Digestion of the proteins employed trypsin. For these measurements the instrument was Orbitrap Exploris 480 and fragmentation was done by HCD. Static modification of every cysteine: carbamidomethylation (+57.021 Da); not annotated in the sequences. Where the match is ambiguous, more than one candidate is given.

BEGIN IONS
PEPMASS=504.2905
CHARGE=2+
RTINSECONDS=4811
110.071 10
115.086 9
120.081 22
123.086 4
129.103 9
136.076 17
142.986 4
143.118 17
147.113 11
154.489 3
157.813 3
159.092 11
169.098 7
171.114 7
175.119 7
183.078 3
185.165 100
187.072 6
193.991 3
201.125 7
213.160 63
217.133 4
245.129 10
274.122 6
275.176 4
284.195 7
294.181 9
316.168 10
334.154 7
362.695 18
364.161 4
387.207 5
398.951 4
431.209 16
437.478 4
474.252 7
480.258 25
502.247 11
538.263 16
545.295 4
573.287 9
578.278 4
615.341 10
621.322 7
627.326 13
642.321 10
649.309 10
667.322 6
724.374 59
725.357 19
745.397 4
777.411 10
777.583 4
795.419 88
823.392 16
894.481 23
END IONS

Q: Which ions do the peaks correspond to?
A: y1+ +K = 147.113, y2+ +F = 294.181, y3+ +W = 480.258, y4+ +F = 627.326, y5+ +P = 724.374, y5++ = 362.695, y6+ +A = 795.419, y7+ +V = 894.481, b2+ +IV = 213.160, b3+ +A = 284.195, y1-H2O+ = 129.103, a2+ = 185.165, VA-CO internal = 143.118, AP internal = 169.098, VA internal = 171.114, PF-CO internal = 217.133, PF internal = 245.129, FW internal = 334.154, PFW internal = 431.209, PFWF internal = 578.278, immonium F = 120.081, immonium W = 159.092

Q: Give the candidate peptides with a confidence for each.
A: IVAPFWFK
Posterior probability: 0.99

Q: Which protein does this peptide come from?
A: Enoyl-CoA delta isomerase 1, mitochondrial (Eci1, P42125), residues 170 to 177.

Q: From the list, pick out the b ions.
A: b2 and b3.

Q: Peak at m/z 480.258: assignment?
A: At m/z 480.258: y3+, corresponding to the last 3 residues (WFK), charge 1+.